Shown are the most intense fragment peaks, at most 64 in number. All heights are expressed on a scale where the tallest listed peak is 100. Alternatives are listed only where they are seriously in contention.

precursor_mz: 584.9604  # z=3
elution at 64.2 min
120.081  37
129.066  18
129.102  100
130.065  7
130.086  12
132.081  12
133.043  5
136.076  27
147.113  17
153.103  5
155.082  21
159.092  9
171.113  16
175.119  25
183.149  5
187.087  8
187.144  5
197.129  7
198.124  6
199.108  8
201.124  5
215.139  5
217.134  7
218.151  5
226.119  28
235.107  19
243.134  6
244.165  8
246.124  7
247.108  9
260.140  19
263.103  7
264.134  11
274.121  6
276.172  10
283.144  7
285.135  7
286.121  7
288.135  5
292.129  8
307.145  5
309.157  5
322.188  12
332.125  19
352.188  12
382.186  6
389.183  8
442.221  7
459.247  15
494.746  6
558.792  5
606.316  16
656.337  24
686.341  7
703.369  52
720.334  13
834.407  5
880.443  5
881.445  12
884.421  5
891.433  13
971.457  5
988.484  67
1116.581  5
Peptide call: TPQYFKPGMPFHFR 0.99
PTMs: none | Monoisotopic mass: 1751.8606 Da | Stretches of unproven order: T1-P2, Q3-F5
Peaks accounted for: 120.081 is imm(F) | 136.076 is imm(Y) | 171.113 is a2 | 175.119 is y1 | 199.108 is b2 | 286.121 is internal PGM | 309.157 is b3-18 | 322.188 is y2 | 352.188 is y5^2 | 382.186 is internal PFH | 389.183 is internal PQY | 442.221 is y3-17 | 459.247 is y3 | 494.746 is y8^2 | 558.792 is y9^2 | 606.316 is y4 | 686.341 is y5-17 | 703.369 is y5 | 834.407 is y6 | 891.433 is y7 | 971.457 is y8-17 | 988.484 is y8 | 1116.581 is y9

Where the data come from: Digest: trypsin. Acquisition details: instrument Q Exactive, fragmentation HCD.